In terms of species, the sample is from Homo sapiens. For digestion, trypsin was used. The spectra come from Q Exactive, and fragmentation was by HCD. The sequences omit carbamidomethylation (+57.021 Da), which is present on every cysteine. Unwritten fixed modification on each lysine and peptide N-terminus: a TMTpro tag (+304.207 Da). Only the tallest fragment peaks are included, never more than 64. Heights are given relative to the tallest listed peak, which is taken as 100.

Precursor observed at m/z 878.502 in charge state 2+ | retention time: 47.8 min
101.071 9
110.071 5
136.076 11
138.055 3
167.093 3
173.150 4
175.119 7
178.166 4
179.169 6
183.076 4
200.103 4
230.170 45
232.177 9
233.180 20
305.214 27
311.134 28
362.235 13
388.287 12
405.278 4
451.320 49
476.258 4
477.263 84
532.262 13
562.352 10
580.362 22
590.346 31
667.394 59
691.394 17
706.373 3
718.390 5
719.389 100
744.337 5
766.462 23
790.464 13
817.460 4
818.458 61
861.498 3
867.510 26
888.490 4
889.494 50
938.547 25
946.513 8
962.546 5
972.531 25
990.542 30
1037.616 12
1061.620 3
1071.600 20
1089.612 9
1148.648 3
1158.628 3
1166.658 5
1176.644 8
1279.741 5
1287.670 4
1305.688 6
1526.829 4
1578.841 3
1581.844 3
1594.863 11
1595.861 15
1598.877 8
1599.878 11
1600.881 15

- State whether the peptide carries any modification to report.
  No modification to report.

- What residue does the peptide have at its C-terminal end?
  K = lysine.

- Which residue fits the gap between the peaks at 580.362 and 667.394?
  They sit 87.032 apart, and that matches serine (S) (residue mass 87.032).

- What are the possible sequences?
  GDLEVATVSEK
Est. probability: 99%
Other possibilities: none in contention

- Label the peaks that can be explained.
  y1 (451.320); y2 (580.362); y3 (667.394); y4 (766.462); y5 (867.510); y6 (938.547); y7 (1037.616); y8 (1166.658); y9 (1279.741); b1 (362.235); b2 (477.263); b3 (590.346); b4 (719.389); b5 (818.458); b6 (889.494); b7 (990.542); b8 (1089.612); b9 (1176.644); b10 (1305.688); y8-H2O (1148.648); b7-H2O (972.531); b8-H2O (1071.600); b9-H2O (1158.628); b10-H2O (1287.670); a3 (562.352); a4 (691.394); a5 (790.464); a6 (861.498); a7 (962.546); a8 (1061.620); cleaved tag (305.214)

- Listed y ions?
  y1, y2, y3, y4, y5, y6, y7, y8 and y9.

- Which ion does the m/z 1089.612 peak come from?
  The peak at m/z 1089.612 comes from b8, that is, the first 8 residues (GDLEVATV), charge 1+.

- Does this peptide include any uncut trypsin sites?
  None were missed.